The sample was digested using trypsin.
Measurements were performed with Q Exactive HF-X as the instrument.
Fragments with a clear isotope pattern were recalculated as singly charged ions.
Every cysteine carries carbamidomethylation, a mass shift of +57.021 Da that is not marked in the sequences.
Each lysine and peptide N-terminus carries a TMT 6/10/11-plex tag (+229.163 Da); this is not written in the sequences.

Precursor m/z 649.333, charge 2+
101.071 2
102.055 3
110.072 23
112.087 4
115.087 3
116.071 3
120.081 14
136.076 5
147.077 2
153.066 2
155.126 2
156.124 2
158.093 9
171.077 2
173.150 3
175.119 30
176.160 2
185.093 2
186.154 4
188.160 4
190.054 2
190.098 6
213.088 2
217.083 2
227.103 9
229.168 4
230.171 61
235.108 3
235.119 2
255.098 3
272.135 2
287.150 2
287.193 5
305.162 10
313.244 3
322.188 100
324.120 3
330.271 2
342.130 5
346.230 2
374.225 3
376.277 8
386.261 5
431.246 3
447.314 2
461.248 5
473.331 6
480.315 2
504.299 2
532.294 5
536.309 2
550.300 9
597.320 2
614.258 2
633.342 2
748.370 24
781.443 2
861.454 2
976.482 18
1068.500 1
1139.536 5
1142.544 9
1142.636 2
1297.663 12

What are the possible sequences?
GSGTTDLDFR (99%)

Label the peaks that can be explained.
{"175.119": "y1", "322.188": "y2", "550.300": "y4", "287.193": "b1", "374.225": "b2", "431.246": "b3", "532.294": "b4", "633.342": "b5", "748.370": "b6", "861.454": "b7", "976.482": "b8", "158.093": "y1-NH3", "305.162": "y2-NH3", "346.230": "a2", "504.299": "a4", "1297.663": "prec", "217.083": "internal TD", "112.087": "immonium R-NH3", "120.081": "immonium F", "230.171": "cleaved tag"}

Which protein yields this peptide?
RNA-binding protein 6 (RBM6, P78332), residues 239 to 248.

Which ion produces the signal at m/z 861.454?
The identity of the m/z 861.454 peak is b7: the first 7 residues (GSGTTDL), charge 1+.

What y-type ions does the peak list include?
y1, y2 and y4.